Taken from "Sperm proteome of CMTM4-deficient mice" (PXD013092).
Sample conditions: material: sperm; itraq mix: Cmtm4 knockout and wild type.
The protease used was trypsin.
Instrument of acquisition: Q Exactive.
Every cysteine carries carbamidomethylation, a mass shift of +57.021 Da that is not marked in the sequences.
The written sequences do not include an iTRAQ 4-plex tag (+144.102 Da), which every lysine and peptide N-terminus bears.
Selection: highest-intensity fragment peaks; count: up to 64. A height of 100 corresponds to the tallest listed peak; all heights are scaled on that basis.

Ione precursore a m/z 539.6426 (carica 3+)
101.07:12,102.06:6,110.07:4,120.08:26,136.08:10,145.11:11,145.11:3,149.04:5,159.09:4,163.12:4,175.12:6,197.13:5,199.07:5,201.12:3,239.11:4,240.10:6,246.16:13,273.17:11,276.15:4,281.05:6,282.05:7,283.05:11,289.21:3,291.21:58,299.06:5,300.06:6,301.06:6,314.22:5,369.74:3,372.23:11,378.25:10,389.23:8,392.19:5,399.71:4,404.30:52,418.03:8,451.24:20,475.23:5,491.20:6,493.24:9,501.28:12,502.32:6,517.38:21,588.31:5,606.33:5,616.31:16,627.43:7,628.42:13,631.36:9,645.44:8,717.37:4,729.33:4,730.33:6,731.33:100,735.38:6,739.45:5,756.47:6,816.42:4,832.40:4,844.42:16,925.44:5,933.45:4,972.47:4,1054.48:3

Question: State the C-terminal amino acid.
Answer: K, lysine.

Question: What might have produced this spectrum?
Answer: QVEDDIQQLLK [0.99]

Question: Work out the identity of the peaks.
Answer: 291.21 y1 +K; 404.30 y2 +L; 517.38 y3 +L; 645.44 y4 +Q; 273.17 b1 +Q; 372.23 b2 +V; 501.28 b3 +E; 616.31 b4 +D; 731.33 b5 +D; 844.42 b6 +I; 972.47 b7 +Q; 627.43 y4-H2O; 628.42 y4-NH3; 756.47 y5-NH3; 588.31 a4; 816.42 a6; 101.07 Imm-Q; 102.06 Imm-E; 145.11 intact tag